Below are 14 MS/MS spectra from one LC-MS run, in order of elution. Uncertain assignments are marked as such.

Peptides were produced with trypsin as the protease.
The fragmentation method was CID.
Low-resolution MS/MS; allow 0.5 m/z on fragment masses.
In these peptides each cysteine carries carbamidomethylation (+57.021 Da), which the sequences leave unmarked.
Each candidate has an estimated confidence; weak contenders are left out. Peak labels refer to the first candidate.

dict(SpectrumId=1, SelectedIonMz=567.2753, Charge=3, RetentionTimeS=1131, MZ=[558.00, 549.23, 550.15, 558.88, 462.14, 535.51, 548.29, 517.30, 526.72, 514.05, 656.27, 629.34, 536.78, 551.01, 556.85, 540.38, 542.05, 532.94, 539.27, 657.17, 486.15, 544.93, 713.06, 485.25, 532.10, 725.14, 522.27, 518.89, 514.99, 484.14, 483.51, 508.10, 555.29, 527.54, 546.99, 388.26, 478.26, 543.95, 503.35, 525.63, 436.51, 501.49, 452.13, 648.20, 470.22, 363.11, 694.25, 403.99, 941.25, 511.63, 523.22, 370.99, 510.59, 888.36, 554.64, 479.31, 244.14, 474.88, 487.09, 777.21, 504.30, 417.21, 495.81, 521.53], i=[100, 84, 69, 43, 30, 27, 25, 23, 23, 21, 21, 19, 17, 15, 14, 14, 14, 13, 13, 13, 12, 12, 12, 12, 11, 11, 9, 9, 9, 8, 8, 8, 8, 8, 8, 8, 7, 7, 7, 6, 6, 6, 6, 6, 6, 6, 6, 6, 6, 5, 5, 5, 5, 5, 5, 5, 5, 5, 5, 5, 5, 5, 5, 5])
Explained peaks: 388.26 (b3), 462.14 (b8-H2O(2+)), 485.25 (b4), 526.72 (b9-H2O(2+)), 532.10 (y5 or y14-H2O(3+)), 629.34 (y6), 656.27 (y12(2+)), 713.06 (b13(2+)), 725.14 (y13(2+))
Ranking: {"SYHPDVNKEPGAEQK as its M+1 isotope": "99%"}

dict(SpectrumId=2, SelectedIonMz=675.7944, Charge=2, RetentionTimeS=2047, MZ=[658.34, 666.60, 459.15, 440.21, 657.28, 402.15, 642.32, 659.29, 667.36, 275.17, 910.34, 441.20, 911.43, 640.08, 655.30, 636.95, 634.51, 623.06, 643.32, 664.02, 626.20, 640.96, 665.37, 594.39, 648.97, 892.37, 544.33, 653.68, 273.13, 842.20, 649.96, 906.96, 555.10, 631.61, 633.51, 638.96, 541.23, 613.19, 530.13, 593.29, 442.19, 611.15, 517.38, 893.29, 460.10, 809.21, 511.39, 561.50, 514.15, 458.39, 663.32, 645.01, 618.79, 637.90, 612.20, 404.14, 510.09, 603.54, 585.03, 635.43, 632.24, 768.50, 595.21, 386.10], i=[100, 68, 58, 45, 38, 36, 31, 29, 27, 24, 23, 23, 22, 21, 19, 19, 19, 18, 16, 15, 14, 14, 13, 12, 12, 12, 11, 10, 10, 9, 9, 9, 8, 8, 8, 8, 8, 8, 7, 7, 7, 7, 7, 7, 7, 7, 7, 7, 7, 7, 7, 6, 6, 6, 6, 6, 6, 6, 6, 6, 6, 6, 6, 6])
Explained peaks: 440.21 (y4), 541.23 (y5), 544.33 (y10(2+)), 594.39 (y6-H2O), 595.21 (y6-H2O iso1), 666.60 (parent-H2O(2+)), 809.21 (b7), 892.37 (b8-H2O), 893.29 (b8-H2O iso1), 910.34 (b8)
Ranking: {"DFEEGCATPPAR as its M+1 isotope": "65%", "something else": "35%"}

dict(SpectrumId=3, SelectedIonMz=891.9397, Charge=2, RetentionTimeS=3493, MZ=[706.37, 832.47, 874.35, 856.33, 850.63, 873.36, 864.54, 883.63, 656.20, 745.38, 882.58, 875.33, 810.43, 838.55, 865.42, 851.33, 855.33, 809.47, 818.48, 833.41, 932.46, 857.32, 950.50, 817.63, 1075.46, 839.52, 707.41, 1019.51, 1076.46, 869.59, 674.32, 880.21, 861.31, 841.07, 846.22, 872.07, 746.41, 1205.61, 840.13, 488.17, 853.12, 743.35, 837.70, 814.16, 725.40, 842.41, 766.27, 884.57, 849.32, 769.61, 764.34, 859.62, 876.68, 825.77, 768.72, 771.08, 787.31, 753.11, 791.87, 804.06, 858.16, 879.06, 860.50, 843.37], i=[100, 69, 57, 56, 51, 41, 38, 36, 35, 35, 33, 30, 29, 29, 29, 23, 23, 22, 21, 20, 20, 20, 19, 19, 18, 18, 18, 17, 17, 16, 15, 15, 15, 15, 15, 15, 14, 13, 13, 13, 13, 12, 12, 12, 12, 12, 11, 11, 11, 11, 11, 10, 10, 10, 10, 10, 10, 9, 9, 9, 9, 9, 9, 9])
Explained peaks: 745.38 (y7), 764.34 (b7), 832.47 (y8), 851.33 (b8), 882.58 (parent-H2O(2+)), 932.46 (b9-H2O), 950.50 (b9), 1019.51 (b10-H2O), 1075.46 (y11), 1205.61 (b12)
Ranking: {"MGLYLEGSVSPATSDVR as its M+1 isotope": "75%", "something else": "25%"}

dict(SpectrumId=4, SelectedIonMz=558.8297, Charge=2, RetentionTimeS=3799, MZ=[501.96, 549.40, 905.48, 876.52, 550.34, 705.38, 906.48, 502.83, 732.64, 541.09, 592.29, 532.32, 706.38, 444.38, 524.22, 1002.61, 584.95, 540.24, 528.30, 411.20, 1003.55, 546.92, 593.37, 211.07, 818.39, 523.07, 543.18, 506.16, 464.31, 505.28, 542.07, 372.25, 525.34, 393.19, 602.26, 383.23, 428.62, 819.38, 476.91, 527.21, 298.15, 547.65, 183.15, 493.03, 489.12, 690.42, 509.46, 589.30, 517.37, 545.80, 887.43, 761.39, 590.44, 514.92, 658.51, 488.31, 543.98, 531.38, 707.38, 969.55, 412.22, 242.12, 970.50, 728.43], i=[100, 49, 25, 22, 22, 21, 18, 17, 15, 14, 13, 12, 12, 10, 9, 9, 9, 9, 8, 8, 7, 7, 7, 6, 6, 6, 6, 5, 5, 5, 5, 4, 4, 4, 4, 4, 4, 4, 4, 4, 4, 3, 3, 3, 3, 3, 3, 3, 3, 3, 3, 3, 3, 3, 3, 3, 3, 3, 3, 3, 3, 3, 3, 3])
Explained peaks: 183.15 (a2), 211.07 (b2), 298.15 (b3), 383.23 (a4), 393.19 (b4-H2O), 411.20 (b4), 412.22 (b4 iso1), 444.38 (y8-H2O(2+)), 488.31 (y4-NH3), 501.96 (y9(2+)), 505.28 (y4), 524.22 (b5), 525.34 (b5 iso1), 549.40 (parent-H2O(2+)), 592.29 (y5), 705.38 (y6), 706.38 (y6 iso1), 818.39 (y7), 819.38 (y7 iso1), 887.43 (y8-H2O), 905.48 (y8), 906.48 (y8 iso1), 969.55 (b9), 1002.61 (y9)
Ranking: {"IPSIISMINK as its M+1 isotope": "99%"}

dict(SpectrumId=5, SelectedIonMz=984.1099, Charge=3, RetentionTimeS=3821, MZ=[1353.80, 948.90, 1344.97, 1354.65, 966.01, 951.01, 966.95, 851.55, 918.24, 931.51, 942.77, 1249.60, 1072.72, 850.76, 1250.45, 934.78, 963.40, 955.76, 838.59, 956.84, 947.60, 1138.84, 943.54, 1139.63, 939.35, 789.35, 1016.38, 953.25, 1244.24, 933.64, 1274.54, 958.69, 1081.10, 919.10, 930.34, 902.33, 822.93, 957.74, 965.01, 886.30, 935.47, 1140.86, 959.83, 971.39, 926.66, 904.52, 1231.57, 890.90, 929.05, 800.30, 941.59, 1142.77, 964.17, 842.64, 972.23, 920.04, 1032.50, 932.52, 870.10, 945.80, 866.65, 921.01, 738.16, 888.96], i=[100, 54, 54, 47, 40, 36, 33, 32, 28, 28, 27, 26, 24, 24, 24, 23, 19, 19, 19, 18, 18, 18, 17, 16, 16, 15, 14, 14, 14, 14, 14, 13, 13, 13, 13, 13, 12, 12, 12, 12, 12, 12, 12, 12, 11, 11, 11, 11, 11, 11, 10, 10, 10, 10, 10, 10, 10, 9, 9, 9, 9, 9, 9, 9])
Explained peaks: 789.35 (y7), 838.59 (b14(2+)), 918.24 (y8), 919.10 (y8 iso1), 931.51 (b16(2+)), 951.01 (y18(2+)), 1016.38 (b18(2+)), 1081.10 (b19(2+)), 1138.84 (b20(2+)), 1231.57 (b10-H2O), 1249.60 (b10), 1250.45 (b10 iso1), 1274.54 (y12), 1353.80 (b24(2+))
Ranking: {"TFFIHCNESLPEAEGEVAEDDDSLPK as its M+1 isotope": "90%"}

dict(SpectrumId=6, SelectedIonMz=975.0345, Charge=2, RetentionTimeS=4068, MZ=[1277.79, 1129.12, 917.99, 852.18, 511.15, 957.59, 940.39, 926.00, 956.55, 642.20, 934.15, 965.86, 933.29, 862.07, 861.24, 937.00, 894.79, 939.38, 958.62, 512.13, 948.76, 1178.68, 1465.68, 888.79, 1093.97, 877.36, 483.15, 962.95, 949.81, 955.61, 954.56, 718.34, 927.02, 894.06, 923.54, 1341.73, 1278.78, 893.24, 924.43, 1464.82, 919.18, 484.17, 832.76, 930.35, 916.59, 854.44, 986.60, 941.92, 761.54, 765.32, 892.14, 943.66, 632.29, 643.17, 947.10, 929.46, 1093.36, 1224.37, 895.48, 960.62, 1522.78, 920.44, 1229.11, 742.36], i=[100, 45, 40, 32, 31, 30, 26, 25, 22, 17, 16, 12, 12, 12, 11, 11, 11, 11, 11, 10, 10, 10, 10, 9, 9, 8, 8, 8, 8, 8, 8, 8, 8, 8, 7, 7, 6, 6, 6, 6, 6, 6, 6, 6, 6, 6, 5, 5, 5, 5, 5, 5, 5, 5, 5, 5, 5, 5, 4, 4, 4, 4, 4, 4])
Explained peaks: 761.54 (y14(2+)), 877.36 (y7-NH3), 917.99 (y17(2+)), 923.54 (b10-H2O), 965.86 (parent-H2O(2+)), 1464.82 (y13)
Ranking: {"ILLSGPSGSEIYQETLIK as its M+1 isotope": "45%", "something else": "55%"}

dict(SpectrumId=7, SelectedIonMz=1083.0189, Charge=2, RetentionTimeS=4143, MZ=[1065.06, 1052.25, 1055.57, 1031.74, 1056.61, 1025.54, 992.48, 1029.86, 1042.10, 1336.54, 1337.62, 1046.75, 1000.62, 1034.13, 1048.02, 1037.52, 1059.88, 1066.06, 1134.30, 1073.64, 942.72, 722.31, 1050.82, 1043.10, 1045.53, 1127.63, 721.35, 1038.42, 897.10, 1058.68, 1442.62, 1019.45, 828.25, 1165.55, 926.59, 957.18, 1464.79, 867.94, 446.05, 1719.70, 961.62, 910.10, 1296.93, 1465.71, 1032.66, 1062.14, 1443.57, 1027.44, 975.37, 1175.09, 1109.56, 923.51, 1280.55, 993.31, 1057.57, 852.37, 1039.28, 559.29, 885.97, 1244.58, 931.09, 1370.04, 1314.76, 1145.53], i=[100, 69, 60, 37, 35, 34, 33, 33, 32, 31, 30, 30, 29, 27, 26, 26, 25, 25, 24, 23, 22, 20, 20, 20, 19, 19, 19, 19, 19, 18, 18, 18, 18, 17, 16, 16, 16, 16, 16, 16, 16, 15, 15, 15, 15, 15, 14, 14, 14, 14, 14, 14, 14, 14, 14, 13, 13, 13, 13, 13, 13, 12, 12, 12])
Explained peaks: 446.05 (y4), 559.29 (y5), 722.31 (y6), 828.25 (b7), 897.10 (y17(2+)), 961.62 (y18(2+)), 1019.45 (y8-H2O), 1037.52 (y8), 1073.64 (parent-H2O(2+)), 1109.56 (b12-H2O), 1127.63 (b12), 1165.55 (y10), 1336.54 (y13), 1337.62 (y13 iso1), 1442.62 (b14), 1443.57 (b14 iso1), 1464.79 (y14), 1465.71 (y14 iso1)
Ranking: {"LEEQAEQGGGGAWEYLSLAR as its M+1 isotope": "99%"}

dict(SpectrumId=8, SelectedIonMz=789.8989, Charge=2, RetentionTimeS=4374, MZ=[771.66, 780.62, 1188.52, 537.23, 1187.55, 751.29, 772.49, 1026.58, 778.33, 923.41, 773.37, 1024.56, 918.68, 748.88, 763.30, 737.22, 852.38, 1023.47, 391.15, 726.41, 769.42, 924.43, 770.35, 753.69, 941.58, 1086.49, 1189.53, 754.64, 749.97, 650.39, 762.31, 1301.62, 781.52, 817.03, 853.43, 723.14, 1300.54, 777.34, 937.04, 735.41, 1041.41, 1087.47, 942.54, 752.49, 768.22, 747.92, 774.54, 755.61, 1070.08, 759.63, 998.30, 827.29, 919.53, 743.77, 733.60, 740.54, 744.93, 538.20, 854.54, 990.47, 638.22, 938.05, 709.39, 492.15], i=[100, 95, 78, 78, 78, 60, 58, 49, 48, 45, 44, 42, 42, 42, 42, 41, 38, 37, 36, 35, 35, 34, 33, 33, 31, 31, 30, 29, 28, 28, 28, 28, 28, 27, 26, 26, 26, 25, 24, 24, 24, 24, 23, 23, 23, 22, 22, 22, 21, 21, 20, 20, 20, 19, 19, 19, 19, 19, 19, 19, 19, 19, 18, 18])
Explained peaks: 391.15 (b3), 492.15 (b4), 537.23 (y4), 538.20 (y4 iso1), 638.22 (b5-NH3), 650.39 (y5), 726.41 (b6), 751.29 (y6), 752.49 (y6 iso1), 780.62 (parent-H2O(2+)), 827.29 (b7), 852.38 (y7), 853.43 (y7 iso1), 923.41 (y8), 1023.47 (b9-H2O), 1041.41 (b9), 1086.49 (y9), 1087.47 (y9 iso1), 1187.55 (y10), 1188.52 (b10), 1189.53 (b10 iso1), 1300.54 (y11)
Ranking: {"NYITYATTLFQDK as its M+1 isotope": "99%"}

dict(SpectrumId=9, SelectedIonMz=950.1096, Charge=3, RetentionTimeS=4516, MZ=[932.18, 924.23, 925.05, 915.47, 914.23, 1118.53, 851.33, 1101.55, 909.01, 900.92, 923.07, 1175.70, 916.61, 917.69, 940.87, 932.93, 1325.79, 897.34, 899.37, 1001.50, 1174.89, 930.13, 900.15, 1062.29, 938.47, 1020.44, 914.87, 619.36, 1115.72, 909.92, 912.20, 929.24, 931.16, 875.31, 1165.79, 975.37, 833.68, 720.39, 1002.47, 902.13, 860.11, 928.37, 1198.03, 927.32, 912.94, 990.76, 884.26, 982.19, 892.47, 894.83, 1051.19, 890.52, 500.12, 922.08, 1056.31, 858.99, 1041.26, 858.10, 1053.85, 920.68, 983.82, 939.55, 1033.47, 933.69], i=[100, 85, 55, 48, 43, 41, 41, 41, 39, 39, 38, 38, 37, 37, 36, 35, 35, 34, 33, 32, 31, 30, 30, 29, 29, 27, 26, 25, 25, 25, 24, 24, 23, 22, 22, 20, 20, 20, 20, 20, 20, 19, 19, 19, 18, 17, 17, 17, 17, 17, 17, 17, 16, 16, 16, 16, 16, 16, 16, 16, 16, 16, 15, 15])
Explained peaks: 500.12 (b4), 619.36 (y5), 720.39 (y6), 851.33 (y7), 884.26 (y23(3+)), 890.52 (b16-H2O(2+)), 899.37 (b16(2+)), 924.23 (y17(2+)), 982.19 (y18(2+)), 1001.50 (b8), 1002.47 (b8 iso1), 1033.47 (y9-H2O), 1062.29 (y19(2+)), 1115.72 (b20(2+)), 1118.53 (y20(2+)), 1165.79 (y10), 1174.89 (y21(2+)), 1325.79 (y23(2+))
Ranking: {"PTWDLLCDPNHGGYGNSLMTYPAIR": "90%"}

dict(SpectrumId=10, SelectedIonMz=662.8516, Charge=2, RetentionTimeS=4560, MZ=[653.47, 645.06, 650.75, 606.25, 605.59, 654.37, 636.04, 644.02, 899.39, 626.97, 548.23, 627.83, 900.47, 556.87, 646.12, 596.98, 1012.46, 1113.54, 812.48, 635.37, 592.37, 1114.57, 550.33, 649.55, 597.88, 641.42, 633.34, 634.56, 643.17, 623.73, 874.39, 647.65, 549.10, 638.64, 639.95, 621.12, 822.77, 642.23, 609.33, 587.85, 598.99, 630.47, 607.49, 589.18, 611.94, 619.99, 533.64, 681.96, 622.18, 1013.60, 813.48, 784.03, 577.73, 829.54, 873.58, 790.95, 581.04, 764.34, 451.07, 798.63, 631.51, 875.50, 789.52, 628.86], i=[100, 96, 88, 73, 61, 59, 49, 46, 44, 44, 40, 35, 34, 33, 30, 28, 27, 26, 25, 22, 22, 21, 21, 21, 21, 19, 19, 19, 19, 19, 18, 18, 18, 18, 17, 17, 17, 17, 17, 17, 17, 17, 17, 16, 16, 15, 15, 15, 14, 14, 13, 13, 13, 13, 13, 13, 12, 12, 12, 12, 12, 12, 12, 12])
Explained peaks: 550.33 (y6), 606.25 (y12(2+)), 609.33 (b6-H2O), 653.47 (parent-H2O(2+)), 812.48 (y8), 813.48 (y8 iso1), 899.39 (y9), 1012.46 (y10), 1013.60 (y10 iso1), 1113.54 (y11), 1114.57 (y11 iso1)
Ranking: {"LPTLSDFFGGAAK as its M+1 isotope": "99%"}

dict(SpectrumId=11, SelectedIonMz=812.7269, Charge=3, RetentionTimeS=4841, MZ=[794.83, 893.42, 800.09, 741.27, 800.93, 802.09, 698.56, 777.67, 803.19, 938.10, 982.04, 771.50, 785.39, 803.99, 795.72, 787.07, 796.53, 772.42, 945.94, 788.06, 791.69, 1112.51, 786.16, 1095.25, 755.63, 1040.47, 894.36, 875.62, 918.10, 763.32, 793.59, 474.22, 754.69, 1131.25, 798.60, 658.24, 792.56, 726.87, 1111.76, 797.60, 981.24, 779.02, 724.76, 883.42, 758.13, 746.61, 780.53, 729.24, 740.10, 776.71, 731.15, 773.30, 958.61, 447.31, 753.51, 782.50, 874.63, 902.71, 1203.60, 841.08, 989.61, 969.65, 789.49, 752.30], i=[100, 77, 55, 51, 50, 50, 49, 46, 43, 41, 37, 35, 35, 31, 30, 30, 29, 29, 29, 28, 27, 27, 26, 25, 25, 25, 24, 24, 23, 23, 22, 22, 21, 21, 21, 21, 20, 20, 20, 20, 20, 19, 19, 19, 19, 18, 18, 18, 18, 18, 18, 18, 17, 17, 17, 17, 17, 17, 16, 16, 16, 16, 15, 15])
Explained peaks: 474.22 (b4), 658.24 (b6), 698.56 (b13(2+)), 883.42 (b9-H2O), 893.42 (y7), 894.36 (y7 iso1), 938.10 (y16(2+)), 1040.47 (y8), 1203.60 (y9)
Ranking: {"FNIVSPGADMSIYFPYTEQQK as its M+1 isotope": "85%", "something else": "15%"}

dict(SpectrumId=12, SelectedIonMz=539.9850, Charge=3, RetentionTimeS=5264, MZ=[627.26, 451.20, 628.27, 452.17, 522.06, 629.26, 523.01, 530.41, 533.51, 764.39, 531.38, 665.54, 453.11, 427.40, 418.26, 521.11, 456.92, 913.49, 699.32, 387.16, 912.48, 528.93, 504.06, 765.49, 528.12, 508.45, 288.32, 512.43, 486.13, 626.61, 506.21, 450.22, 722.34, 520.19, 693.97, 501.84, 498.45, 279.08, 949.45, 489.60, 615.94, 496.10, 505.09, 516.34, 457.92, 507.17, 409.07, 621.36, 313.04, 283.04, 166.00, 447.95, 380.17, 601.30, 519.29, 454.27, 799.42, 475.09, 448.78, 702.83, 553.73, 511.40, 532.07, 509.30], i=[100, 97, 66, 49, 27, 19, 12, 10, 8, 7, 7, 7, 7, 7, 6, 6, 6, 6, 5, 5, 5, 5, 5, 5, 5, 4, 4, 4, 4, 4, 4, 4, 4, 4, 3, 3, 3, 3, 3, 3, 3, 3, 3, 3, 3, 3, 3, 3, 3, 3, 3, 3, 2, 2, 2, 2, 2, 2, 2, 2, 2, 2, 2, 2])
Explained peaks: 288.32 (y2), 387.16 (y3), 511.40 (b5), 533.51 (parent-H2O(3+)), 621.36 (b6-H2O), 764.39 (y6), 765.49 (y6 iso1)
Ranking: {"IVNALQTLYDVVIR as its M+1 isotope": "90%"}

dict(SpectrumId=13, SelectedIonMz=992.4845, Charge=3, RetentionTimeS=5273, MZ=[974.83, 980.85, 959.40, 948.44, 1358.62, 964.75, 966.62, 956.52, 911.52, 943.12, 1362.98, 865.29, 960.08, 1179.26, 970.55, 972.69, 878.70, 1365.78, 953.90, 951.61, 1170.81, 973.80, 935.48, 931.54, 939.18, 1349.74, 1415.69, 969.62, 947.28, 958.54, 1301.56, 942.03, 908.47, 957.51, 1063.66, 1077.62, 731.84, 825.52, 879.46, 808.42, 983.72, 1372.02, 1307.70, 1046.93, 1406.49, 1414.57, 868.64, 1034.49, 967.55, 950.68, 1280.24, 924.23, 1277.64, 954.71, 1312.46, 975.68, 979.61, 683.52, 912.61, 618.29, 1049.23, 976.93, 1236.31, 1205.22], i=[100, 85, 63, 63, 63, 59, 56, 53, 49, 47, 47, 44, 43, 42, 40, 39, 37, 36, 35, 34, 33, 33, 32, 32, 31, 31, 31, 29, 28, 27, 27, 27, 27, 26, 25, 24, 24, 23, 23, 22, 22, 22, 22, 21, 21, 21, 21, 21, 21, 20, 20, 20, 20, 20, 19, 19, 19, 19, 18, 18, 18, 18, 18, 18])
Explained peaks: 618.29 (y5), 825.52 (b15-H2O(2+) or y15-H2O(2+)), 878.70 (y7), 911.52 (y24(3+)), 956.52 (y17(2+) or b17(2+)), 1049.23 (b19(2+)), 1063.66 (y9), 1179.26 (b21(2+)), 1236.31 (b22(2+)), 1301.56 (b23(2+)), 1307.70 (y11 or b11), 1358.62 (b24(2+))
Ranking: {"EITANHPWNLMTTSADEGQFLNMLLK as its M+1 isotope": "85%", "something else": "15%"}

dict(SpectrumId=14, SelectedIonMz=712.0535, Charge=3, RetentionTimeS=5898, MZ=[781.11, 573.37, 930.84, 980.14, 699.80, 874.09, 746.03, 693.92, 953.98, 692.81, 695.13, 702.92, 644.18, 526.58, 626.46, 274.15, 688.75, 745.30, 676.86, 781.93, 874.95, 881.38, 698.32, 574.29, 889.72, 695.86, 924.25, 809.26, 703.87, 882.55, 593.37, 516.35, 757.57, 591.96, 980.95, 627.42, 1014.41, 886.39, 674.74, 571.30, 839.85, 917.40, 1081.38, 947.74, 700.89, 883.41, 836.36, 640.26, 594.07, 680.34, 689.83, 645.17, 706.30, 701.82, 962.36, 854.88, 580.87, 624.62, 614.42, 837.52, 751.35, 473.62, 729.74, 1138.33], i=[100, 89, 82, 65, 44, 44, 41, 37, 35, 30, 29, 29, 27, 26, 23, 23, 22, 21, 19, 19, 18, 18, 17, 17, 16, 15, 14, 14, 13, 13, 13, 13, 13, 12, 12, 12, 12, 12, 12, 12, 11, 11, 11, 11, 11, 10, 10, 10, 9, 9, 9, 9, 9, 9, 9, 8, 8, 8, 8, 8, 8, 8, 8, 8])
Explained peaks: 274.15 (y2), 516.35 (y4), 573.37 (y5), 574.29 (y5 iso1), 624.62 (b11(2+)), 640.26 (b6), 644.18 (y6), 645.17 (y6 iso1), 688.75 (b12(2+)), 745.30 (b13(2+)), 757.57 (y7), 781.11 (b14(2+)), 854.88 (y15(2+)), 874.09 (b16(2+)), 886.39 (y8), 930.84 (b17(2+)), 953.98 (y17(2+)), 980.14 (b18(2+))
Ranking: {"LLQATLDESLYELAGELVR as its M+1 isotope": "99%"}